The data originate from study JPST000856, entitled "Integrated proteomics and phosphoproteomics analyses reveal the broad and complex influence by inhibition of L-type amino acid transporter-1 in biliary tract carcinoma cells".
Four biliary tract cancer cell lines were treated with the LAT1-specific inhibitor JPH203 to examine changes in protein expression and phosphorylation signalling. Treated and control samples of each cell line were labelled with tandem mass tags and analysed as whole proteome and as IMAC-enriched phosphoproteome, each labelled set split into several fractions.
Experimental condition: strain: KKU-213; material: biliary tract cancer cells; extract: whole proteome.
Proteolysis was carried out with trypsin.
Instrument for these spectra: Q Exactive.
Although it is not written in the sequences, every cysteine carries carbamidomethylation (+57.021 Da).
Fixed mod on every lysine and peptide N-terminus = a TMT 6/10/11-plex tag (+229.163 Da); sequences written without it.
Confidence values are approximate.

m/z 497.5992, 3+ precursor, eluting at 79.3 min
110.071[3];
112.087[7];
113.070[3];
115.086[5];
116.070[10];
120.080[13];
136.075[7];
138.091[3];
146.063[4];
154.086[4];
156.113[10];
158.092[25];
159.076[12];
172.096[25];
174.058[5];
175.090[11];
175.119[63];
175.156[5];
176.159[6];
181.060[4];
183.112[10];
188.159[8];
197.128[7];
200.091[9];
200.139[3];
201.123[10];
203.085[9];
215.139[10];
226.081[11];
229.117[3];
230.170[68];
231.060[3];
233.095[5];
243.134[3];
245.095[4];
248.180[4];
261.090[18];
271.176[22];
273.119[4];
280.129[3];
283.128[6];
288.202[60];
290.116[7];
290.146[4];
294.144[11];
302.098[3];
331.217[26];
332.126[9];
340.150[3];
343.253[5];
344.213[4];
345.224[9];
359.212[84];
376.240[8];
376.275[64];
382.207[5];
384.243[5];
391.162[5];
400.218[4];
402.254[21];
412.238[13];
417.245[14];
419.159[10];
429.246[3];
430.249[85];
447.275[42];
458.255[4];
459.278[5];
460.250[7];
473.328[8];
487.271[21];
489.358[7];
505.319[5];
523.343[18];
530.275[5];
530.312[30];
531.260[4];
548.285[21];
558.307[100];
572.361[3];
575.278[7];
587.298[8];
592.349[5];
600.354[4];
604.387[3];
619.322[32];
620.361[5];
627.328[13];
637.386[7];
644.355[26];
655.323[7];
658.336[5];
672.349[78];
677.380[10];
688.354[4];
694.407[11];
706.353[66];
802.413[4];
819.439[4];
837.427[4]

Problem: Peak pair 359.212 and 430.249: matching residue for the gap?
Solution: The spacing comes out at 71.037. That corresponds to alanine (A), residue mass 71.037.

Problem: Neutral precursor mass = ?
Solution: With 1.00728 as the proton mass, (m/z − 1.00728) × 3 = 1489.776 Da.

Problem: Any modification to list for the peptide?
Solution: No, none to report.

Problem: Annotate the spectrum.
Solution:
R-NH3 immonium: 112.087
y(1)-NH3: 158.092
int(SA): 159.076
int(AM-CO): 175.090
y(1): 175.119
int(LS-H2O): 183.112
int(LS): 201.123
int(AM): 203.085
int(EI-CO): 215.139
cleaved tag: 230.170
int(ME-CO): 233.095
int(EI): 243.134
int(ME): 261.090
y(2)-NH3: 271.176
y(2): 288.202
int(SAM): 290.116
a(1): 331.217
int(AME): 332.126
b(1): 359.212
y(3)-NH3: 400.218
a(2): 402.254
b(2)-H2O: 412.238
y(3): 417.245
int(SAME): 419.159
b(2): 430.249
y(4)-H2O: 530.275
a(3): 530.312
y(4)-NH3: 531.260
y(4): 548.285
b(3): 558.307
y(5): 619.322
a(4): 644.355
b(4)-NH3: 655.323
b(4): 672.349
y(6): 706.353
y(7)-NH3: 802.413
y(7): 819.439

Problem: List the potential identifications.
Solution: EAQNLSAMEIR
Assignment confidence: 0.99

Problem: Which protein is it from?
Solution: Isoleucine--tRNA ligase, mitochondrial (IARS2, Q9NSE4), residues 171 to 181.

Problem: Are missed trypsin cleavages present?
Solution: None.

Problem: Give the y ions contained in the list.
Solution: y1, y2, y3, y4, y5, y6 and y7.

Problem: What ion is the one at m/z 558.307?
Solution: It is b(3) at m/z 558.307: the first 3 residues (EAQ), charge 1+.